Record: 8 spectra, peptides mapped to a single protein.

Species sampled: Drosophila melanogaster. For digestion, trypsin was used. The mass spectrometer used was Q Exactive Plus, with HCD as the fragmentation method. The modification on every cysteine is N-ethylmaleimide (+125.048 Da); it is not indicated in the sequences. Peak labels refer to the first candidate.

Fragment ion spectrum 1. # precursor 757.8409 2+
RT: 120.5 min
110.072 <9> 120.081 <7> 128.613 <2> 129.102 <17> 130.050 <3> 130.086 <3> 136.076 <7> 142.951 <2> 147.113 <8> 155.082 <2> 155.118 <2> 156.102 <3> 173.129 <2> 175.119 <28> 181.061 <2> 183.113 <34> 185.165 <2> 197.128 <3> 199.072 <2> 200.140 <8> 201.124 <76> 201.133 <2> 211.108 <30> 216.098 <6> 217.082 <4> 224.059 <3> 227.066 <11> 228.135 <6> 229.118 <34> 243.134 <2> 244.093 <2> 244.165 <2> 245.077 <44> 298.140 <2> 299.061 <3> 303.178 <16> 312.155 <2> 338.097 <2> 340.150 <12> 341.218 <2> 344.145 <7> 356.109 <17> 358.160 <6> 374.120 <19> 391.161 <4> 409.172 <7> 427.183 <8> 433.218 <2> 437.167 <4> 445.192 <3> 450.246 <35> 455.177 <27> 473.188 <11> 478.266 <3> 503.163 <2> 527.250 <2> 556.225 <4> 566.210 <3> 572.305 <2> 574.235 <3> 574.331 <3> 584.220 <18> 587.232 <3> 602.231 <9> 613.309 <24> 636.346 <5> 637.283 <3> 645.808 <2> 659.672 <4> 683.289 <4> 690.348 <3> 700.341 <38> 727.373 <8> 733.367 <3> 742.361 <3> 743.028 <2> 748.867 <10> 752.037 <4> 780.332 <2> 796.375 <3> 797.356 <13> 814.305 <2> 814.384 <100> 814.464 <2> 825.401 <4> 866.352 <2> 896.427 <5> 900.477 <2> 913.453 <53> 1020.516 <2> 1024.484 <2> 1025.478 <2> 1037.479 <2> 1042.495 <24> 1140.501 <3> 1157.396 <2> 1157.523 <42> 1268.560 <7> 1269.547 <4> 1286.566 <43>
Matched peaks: 175.119 -> y1 +R | 303.178 -> y2 +Q | 450.246 -> y3 +F | 613.309 -> y4 +Y | 700.341 -> y5 +S | 814.384 -> y6 +N | 913.453 -> y7 +V | 1042.495 -> y8 +E | 1157.523 -> y9 +D | 1286.566 -> y10 +E | 229.118 -> b2 +EV | 358.160 -> b3 +E | 473.188 -> b4 +D | 602.231 -> b5 +E | 433.218 -> y3-NH3 | 796.375 -> y6-H2O | 797.356 -> y6-NH3 | 896.427 -> y7-NH3 | 1024.484 -> y8-H2O | 1025.478 -> y8-NH3 | 1140.501 -> y9-NH3 | 1268.560 -> y10-H2O | 1269.547 -> y10-NH3 | 211.108 -> b2-H2O | 340.150 -> b3-H2O | 455.177 -> b4-H2O | 584.220 -> b5-H2O | 683.289 -> b6-H2O | 201.124 -> a2 | 445.192 -> a4 | 574.235 -> a5 | 217.082 -> int(ED-CO) | 227.066 -> int(ED-H2O) | 245.077 -> int(ED) | 344.145 -> int(VED) | 356.109 -> int(EDE-H2O) | 374.120 -> int(EDE) | 120.081 -> immonium F | 136.076 -> immonium Y
What it could be: {"EVEDEVNSYFQR": "very high, 99%"}

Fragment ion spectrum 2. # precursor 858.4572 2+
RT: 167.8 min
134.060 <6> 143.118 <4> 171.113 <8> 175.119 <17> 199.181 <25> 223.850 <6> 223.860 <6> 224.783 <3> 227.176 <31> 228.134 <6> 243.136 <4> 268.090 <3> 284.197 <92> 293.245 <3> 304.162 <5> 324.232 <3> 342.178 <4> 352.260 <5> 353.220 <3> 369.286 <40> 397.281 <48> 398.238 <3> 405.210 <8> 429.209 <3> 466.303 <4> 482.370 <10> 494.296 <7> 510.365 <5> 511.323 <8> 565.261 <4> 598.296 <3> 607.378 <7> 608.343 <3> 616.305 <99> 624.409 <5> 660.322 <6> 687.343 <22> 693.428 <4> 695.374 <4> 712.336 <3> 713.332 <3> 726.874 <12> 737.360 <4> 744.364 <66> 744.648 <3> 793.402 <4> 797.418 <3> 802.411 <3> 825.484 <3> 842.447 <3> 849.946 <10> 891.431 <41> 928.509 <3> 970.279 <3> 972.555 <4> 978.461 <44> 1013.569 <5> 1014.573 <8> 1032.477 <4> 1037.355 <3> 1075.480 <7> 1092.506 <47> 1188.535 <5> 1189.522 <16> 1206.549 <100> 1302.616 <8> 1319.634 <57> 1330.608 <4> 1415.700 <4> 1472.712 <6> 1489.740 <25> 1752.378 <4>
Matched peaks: 175.119 -> y1 +R | 304.162 -> y2 +E | 405.210 -> y3 +T | 616.305 -> y5 +PN | 687.343 -> y6 +A | 744.364 -> y7 +G | 891.431 -> y8 +F | 978.461 -> y9 +S | 1092.506 -> y10 +N | 1206.549 -> y11 +N | 1319.634 -> y12 +L | 660.322 -> y12(2+) | 1489.740 -> y14 +GL | 227.176 -> b2 +IL | 284.197 -> b3 +G | 397.281 -> b4 +L | 510.365 -> b5 +L | 624.409 -> b6 +N | 825.484 -> b8 +NS | 972.555 -> b9 +F | 598.296 -> y5-H2O | 1075.480 -> y10-NH3 | 1188.535 -> y11-H2O | 1189.522 -> y11-NH3 | 1302.616 -> y12-NH3 | 1415.700 -> y13-NH3 | 1472.712 -> y14-NH3 | 793.402 -> y15-NH3(2+) | 607.378 -> b6-NH3 | 199.181 -> a2 | 369.286 -> a4 | 482.370 -> a5 | 849.946 -> prec-NH3(2+) | 143.118 -> int(LG-CO) | 171.113 -> int(LG) | 228.134 -> int(LN) | 342.178 -> int(LNN) | 398.238 -> int(GLLN) | 429.209 -> int(LNNS)
What it could be: {"ILGLLNNSFGAPNTER": "very high, 99%"}

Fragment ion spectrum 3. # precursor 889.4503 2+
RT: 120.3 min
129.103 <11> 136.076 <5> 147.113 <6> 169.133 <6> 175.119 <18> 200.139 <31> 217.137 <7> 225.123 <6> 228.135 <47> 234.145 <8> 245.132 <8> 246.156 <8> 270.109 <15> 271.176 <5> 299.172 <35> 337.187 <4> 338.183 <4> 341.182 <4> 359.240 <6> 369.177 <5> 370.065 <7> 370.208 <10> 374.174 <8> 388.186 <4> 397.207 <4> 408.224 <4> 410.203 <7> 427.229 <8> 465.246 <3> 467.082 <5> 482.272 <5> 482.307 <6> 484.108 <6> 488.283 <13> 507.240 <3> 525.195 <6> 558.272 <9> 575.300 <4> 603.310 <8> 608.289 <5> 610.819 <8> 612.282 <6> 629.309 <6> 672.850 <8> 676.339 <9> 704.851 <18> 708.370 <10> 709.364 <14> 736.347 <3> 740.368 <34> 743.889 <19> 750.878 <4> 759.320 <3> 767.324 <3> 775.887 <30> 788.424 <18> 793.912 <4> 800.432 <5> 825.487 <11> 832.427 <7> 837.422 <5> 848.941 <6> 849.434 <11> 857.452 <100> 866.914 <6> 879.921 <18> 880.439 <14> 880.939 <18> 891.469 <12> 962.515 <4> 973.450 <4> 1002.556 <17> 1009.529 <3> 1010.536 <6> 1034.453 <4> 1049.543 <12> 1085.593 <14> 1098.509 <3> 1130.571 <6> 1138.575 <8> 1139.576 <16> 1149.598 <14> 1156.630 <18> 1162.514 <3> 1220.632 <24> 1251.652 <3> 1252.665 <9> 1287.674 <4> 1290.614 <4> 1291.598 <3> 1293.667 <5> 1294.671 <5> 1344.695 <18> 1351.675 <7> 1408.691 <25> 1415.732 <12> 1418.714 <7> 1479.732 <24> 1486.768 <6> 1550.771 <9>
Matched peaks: 175.119 -> y1 +R | 246.156 -> y2 +A | 359.240 -> y3 +I | 488.283 -> y4 +E | 603.310 -> y5 +D | 788.424 -> y7 +GK | 1002.556 -> y9 +IT | 1149.598 -> y10 +M(+15.99) | 575.300 -> y10(2+) | 1220.632 -> y11 +A | 610.819 -> y11(2+) | 1351.675 -> y12 +M | 676.339 -> y12(2+) | 1408.691 -> y13 +G | 704.851 -> y13(2+) | 1479.732 -> y14 +A | 740.368 -> y14(2+) | 1550.771 -> y15 +A | 775.887 -> y15(2+) | 832.427 -> y16(2+) +L | 228.135 -> b2 +NL | 299.172 -> b3 +A | 370.208 -> b4 +A | 427.229 -> b5 +G | 558.272 -> b6 +M | 629.309 -> b7 +A | 1290.614 -> b13 | 1085.593 -> y10-CH4SO | 1156.630 -> y11-CH4SO | 1287.674 -> y12-CH4SO | 1344.695 -> y13-CH4SO | 672.850 -> y13-CH4SO(2+) | 1415.732 -> y14-CH4SO | 708.370 -> y14-CH4SO(2+) | 1486.768 -> y15-CH4SO | 743.889 -> y15-CH4SO(2+) | 800.432 -> y16-CH4SO(2+) | 410.203 -> b5-NH3 | 612.282 -> b7-NH3 | 759.320 -> b8-NH3 | 973.450 -> b10-NH3 | 200.139 -> a2 | 271.176 -> a3 | 857.452 -> prec-CH4SO(2+) | 880.439 -> prec-H2O(2+) | 880.939 -> prec-NH3(2+)
What it could be: {"NLAAGMAM(+15.99)ITGKDEIAR": "very high, 99%"}

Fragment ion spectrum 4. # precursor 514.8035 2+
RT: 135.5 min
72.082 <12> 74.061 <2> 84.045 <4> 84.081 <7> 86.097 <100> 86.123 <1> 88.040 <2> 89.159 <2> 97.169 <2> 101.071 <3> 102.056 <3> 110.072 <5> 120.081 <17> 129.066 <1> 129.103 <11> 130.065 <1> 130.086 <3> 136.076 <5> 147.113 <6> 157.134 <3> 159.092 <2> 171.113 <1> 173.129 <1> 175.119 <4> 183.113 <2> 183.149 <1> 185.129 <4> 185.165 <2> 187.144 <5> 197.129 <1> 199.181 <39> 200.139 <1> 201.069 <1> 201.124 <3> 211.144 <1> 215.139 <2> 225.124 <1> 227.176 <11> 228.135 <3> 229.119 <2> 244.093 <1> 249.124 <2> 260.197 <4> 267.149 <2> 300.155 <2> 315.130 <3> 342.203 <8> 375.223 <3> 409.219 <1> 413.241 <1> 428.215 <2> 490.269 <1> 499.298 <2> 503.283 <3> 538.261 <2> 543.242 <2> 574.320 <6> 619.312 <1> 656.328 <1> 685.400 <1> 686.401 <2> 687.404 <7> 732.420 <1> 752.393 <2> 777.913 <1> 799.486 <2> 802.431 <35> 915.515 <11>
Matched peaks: 147.113 -> y1 +K | 260.197 -> y2 +L | 375.223 -> y3 +D | 503.283 -> y4 +Q | 574.320 -> y5 +A | 687.404 -> y6 +L | 802.431 -> y7 +D | 915.515 -> y8 +L | 227.176 -> b2 +IL | 342.203 -> b3 +D | 129.103 -> y1-H2O | 130.086 -> y1-NH3 | 199.181 -> a2 | 157.134 -> int(LA-CO) | 185.129 -> int(LA) | 201.124 -> int(LD-CO) | 229.119 -> int(LD) | 244.093 -> int(QD) | 300.155 -> int(DLA) | 315.130 -> int(AQD) | 413.241 -> int(LDLA) | 428.215 -> int(DLAQ) | 84.045 -> immonium Q-NH3 | 84.081 -> immonium K-NH3 | 86.097 -> immonium L/I | 88.040 -> immonium D | 101.071 -> immonium Q
What it could be: {"ILDLAQDLK": "very high, 99%"}

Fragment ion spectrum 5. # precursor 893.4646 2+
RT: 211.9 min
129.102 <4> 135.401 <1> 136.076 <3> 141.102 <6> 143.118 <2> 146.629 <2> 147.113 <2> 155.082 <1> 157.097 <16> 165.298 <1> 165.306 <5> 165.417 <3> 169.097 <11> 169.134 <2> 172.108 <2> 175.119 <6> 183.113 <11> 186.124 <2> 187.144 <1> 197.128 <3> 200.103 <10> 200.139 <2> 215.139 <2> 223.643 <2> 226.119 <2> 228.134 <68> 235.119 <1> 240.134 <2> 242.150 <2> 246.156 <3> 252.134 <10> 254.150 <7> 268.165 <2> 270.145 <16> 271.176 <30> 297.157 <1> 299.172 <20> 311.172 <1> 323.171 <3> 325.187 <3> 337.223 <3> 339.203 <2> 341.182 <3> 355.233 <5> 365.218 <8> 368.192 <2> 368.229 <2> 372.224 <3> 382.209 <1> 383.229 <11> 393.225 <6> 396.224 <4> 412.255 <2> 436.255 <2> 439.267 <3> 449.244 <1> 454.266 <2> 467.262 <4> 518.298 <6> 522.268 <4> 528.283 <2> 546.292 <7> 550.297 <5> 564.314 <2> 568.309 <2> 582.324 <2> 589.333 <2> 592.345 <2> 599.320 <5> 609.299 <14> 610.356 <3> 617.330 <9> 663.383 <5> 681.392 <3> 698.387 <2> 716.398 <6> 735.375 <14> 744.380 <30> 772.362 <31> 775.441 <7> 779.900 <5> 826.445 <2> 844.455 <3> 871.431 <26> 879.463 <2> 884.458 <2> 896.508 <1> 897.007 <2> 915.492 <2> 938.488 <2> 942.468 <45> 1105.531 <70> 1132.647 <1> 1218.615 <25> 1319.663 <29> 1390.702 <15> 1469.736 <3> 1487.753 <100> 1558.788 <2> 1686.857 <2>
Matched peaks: 175.119 -> y1 +R | 246.156 -> y2 +A | 393.225 -> y3 +F | 522.268 -> y4 +E | 609.299 -> y5 +S | 772.362 -> y6 +Y | 871.431 -> y7 +V | 942.468 -> y8 +A | 1105.531 -> y9 +Y | 1218.615 -> y10 +L | 1319.663 -> y11 +T | 1390.702 -> y12 +A | 1487.753 -> y13 +P | 744.380 -> y13(2+) | 1558.788 -> y14 +A | 779.900 -> y14(2+) | 1686.857 -> y16 +GA | 157.097 -> b2 +VG | 228.134 -> b3 +A | 299.172 -> b4 +A | 396.224 -> b5 +P | 467.262 -> b6 +A | 568.309 -> b7 +T | 681.392 -> b8 +L | 844.455 -> b9 +Y | 915.492 -> b10 +A | 1469.736 -> y13-H2O | 735.375 -> y13-H2O(2+) | 550.297 -> b7-H2O | 663.383 -> b8-H2O | 826.445 -> b9-H2O | 129.102 -> a2 | 200.139 -> a3 | 271.176 -> a4 | 368.229 -> a5 | 439.267 -> a6 | 884.458 -> prec-H2O(2+) | 141.102 -> int(AP-CO) | 169.097 -> int(AP) | 187.144 -> int(TL-CO) | 197.128 -> int(TL-H2O) | 200.103 -> int(GAA) | 215.139 -> int(TL) | 240.134 -> int(AAP) | 252.134 -> int(PAT-H2O) | 270.145 -> int(PAT) | 297.157 -> int(GAAP) | 311.172 -> int(AAPA) | 341.182 -> int(APAT) | 383.229 -> int(PATL) | 546.292 -> int(PATLY) | 617.330 -> int(PATLYA) | 136.076 -> immonium Y
What it could be: {"VGAAPATLYAVYSEFAR": "very high, 99%"}

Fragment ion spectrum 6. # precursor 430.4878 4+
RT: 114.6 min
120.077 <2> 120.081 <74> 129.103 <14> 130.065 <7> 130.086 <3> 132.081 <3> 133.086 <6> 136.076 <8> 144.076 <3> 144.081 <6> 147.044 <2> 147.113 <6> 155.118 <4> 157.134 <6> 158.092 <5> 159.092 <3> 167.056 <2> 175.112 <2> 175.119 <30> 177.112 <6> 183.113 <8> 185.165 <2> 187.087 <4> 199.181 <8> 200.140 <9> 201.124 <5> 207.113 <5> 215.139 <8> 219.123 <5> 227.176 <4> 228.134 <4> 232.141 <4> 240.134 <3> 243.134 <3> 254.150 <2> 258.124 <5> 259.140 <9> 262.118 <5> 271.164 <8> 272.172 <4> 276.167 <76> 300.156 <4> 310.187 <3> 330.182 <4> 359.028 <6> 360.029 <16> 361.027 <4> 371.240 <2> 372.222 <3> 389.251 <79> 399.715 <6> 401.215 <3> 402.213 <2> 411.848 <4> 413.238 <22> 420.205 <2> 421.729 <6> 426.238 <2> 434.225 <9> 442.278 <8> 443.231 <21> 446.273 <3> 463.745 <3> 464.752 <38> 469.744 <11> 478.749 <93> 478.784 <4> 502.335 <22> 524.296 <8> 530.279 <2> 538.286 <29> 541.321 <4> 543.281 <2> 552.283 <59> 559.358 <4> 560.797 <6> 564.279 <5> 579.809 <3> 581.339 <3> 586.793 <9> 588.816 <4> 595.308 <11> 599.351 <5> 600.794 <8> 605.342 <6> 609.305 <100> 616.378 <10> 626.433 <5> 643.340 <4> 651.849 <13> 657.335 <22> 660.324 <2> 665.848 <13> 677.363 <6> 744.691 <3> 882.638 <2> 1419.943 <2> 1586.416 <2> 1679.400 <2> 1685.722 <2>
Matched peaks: 175.119 -> y1 +R | 276.167 -> y2 +T | 389.251 -> y3 +L | 502.335 -> y4 +L | 616.378 -> y5 +N | 541.321 -> b4 | 271.164 -> b4(2+) | 399.715 -> b6(2+) +QE | 443.231 -> b7(2+) +S | 478.749 -> b8(2+) +A | 552.283 -> b9(2+) +F | 609.305 -> b10(2+) +N | 665.848 -> b11(2+) +L | 158.092 -> y1-NH3 | 259.140 -> y2-NH3 | 371.240 -> y3-H2O | 372.222 -> y3-NH3 | 599.351 -> y5-NH3 | 524.296 -> b4-NH3 | 434.225 -> b7-H2O(2+) | 469.744 -> b8-H2O(2+) | 543.281 -> b9-H2O(2+) | 600.794 -> b10-NH3(2+) | 657.335 -> b11-NH3(2+) | 199.181 -> int(LL-CO) | 200.140 -> int(NL-CO) | 215.139 -> int(LT) | 227.176 -> int(LL) | 228.134 -> int(NL) | 262.118 -> int(FN) | 120.081 -> immonium F
What it could be: {"RLRDQESAFNLLTR": "very high, 99%"}

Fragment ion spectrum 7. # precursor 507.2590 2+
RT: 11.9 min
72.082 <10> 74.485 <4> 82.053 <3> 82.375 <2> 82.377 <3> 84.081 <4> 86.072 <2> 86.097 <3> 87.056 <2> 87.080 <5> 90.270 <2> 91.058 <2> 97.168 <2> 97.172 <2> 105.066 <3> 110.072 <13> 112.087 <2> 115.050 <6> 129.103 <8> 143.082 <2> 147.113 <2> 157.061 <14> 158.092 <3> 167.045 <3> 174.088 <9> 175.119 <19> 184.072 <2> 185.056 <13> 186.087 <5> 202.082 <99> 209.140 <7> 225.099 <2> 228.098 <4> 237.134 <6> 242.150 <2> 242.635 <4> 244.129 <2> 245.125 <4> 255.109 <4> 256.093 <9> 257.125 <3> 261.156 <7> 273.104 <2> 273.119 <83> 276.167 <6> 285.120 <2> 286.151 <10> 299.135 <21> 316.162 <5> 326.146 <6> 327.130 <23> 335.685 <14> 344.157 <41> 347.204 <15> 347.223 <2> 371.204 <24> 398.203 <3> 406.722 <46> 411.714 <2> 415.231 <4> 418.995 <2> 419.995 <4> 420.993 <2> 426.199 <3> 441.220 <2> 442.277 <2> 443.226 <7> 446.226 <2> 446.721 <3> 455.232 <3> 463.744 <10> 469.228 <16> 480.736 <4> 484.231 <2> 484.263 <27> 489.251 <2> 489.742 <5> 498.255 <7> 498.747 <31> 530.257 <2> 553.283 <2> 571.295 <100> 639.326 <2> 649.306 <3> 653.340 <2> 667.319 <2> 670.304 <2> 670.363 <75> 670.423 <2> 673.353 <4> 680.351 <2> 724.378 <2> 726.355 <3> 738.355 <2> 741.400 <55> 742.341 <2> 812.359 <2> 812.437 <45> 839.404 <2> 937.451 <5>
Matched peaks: 175.119 -> y1 +R | 276.167 -> y2 +T | 347.204 -> y3 +A | 484.263 -> y4 +H | 571.295 -> y5 +S | 286.151 -> y5(2+) | 670.363 -> y6 +V | 335.685 -> y6(2+) | 741.400 -> y7 +A | 371.204 -> y7(2+) | 812.437 -> y8 +A | 406.722 -> y8(2+) | 463.744 -> y9(2+) +N | 202.082 -> b2 +SN | 273.119 -> b3 +A | 344.157 -> b4 +A | 443.226 -> b5 +V | 530.257 -> b6 +S | 667.319 -> b7 +H | 738.355 -> b8 +A | 839.404 -> b9 +T | 158.092 -> y1-NH3 | 553.283 -> y5-H2O | 653.340 -> y6-NH3 | 724.378 -> y7-NH3 | 455.232 -> y9-NH3(2+) | 184.072 -> b2-H2O | 185.056 -> b2-NH3 | 255.109 -> b3-H2O | 256.093 -> b3-NH3 | 326.146 -> b4-H2O | 327.130 -> b4-NH3 | 426.199 -> b5-NH3 | 649.306 -> b7-H2O | 174.088 -> a2 | 245.125 -> a3 | 316.162 -> a4 | 415.231 -> a5 | 639.326 -> a7 | 498.255 -> prec-H2O(2+) | 498.747 -> prec-NH3(2+) | 143.082 -> int(AA) | 186.087 -> int(NA) | 225.099 -> int(SH) | 242.150 -> int(AAV) | 257.125 -> int(NAA) | 72.082 -> immonium V | 87.056 -> immonium N | 110.072 -> immonium H | 112.087 -> immonium R-NH3
What it could be: {"SNAAVSHATR": "very high, 99%"}

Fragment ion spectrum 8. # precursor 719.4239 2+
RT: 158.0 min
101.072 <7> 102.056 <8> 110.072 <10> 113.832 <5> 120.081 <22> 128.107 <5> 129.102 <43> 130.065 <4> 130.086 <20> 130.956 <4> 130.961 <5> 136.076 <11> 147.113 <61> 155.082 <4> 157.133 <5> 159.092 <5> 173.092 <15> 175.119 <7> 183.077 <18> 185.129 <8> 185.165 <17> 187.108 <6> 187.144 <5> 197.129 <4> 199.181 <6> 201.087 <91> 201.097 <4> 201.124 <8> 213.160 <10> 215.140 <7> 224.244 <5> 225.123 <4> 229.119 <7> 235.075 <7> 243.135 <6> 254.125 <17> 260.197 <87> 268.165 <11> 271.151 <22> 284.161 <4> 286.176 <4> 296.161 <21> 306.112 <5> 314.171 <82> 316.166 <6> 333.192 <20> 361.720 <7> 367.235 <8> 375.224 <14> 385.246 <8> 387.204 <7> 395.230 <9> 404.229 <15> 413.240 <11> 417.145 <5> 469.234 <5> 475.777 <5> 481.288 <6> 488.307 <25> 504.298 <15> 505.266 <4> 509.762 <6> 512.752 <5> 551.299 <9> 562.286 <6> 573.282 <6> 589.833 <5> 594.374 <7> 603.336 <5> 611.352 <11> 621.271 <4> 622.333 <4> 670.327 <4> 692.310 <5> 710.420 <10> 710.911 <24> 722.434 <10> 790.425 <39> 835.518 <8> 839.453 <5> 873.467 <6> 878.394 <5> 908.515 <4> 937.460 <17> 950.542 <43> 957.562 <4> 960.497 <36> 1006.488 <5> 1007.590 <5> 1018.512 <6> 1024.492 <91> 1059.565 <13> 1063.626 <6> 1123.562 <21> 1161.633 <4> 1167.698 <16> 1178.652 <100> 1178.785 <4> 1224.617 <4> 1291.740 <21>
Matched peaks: 147.113 -> y1 +K | 260.197 -> y2 +L | 375.224 -> y3 +D | 488.307 -> y4 +L | 603.336 -> y5 +D | 957.562 -> y8 +LQL | 1167.698 -> y10 +PI | 271.151 -> b2 +NR | 481.288 -> b4 +PI | 594.374 -> b5 +L | 722.434 -> b6 +Q | 361.720 -> b6(2+) | 835.518 -> b7 +L | 950.542 -> b8 +D | 475.777 -> b8(2+) | 1063.626 -> b9 +L | 1178.652 -> b10 +D | 589.833 -> b10(2+) | 1291.740 -> b11 +L | 129.102 -> y1-H2O | 130.086 -> y1-NH3 | 254.125 -> b2-NH3 | 1161.633 -> b10-NH3 | 710.420 -> prec-H2O(2+) | 710.911 -> prec-NH3(2+) | 101.072 -> immonium Q
What it could be: {"NRPILQLDLDLK": "very high, 99%"}
Probable co-eluting peptide: EALVSM(+15.99)APAFAWK/2 at m/z 718.87, with 201.087 -> b2 | 314.171 -> b3 | 333.192 -> y2 | 404.229 -> y3 | 413.240 -> b4 | 551.299 -> y4 | 622.333 -> y5 | 790.425 -> y7 | 937.460 -> y8 | 1024.492 -> y9 | 1123.562 -> y10

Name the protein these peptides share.
Not1, isoform H (Not1, A0A0B4LEZ3).